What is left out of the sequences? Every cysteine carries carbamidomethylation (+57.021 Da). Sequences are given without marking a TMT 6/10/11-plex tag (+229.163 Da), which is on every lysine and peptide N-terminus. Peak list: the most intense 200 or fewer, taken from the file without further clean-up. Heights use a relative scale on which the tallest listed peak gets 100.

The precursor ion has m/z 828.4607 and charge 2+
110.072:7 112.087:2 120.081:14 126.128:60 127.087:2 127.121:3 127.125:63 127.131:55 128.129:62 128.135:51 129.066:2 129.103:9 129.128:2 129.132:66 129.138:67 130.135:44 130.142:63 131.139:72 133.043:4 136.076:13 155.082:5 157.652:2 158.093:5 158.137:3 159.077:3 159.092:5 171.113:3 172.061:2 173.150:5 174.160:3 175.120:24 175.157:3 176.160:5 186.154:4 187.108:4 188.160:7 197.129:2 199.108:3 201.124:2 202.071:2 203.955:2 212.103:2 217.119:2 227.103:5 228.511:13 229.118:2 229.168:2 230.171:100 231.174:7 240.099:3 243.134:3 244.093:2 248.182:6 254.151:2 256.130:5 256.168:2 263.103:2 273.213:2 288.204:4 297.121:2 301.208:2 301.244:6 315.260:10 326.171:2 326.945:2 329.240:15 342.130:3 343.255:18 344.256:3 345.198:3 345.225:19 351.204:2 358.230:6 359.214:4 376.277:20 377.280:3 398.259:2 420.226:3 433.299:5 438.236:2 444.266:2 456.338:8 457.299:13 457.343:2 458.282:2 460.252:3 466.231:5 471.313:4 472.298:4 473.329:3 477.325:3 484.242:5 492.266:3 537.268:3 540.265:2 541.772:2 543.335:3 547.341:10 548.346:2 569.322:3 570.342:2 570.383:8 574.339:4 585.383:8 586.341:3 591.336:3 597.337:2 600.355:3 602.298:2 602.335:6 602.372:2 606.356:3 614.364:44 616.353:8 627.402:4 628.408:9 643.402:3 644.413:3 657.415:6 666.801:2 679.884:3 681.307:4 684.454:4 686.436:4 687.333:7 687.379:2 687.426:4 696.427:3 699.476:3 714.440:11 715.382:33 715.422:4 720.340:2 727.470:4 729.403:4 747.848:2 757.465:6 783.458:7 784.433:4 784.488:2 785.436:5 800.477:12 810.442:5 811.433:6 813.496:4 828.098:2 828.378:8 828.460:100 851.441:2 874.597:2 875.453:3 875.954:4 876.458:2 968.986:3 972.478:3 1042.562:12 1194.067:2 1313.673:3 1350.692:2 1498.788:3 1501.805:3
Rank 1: LLEVENDPTQLR [99%]
Elemental formula: C69[13C]4H123N18[15N]O24 | Calculated monoisotopic mass: 1654.9093 Da | Mass error: -1.5 ppm | Intensity explained: 62% | Bond coverage: 8 of 11 | Observed mass: 1654.907 Da | Termini: one end was not made by the enzyme | Order not shown by the fragments: N6-D7, P8-Q10
Peak identities:
m/z 828.46: precursor++
m/z 230.17: cleaved tag
m/z 131.14: reporter
m/z 129.14: reporter
m/z 129.13: reporter
m/z 127.13: reporter
m/z 130.14: reporter
m/z 128.13: reporter
m/z 126.13: reporter
m/z 127.13: reporter
m/z 128.14: reporter
m/z 130.14: reporter
m/z 614.36: y5
m/z 175.12: y1
m/z 343.26: b1
m/z 1042.56: b7
m/z 315.26: a1
m/z 456.34: b2
m/z 585.38: b3
m/z 231.17: cleaved tag isotope
m/z 158.09: y1-NH3
m/z 813.50: b5
m/z 684.45: b4
m/z 288.20: y2
m/z 1313.67: y11
m/z 127.12: reporter
m/z 344.26: b1 isotope
m/z 972.48: y8
m/z 129.13: reporter
m/z 597.34: y5-NH3
m/z 112.09: imm R-NH3
m/z 457.34: b2 isotope

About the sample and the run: Derived from Saccharomyces cerevisiae. The sample: strain: BY4743 (diploid); material: isolated nuclei. The protein sample was treated with trypsin for digestion. MS used: Q Exactive.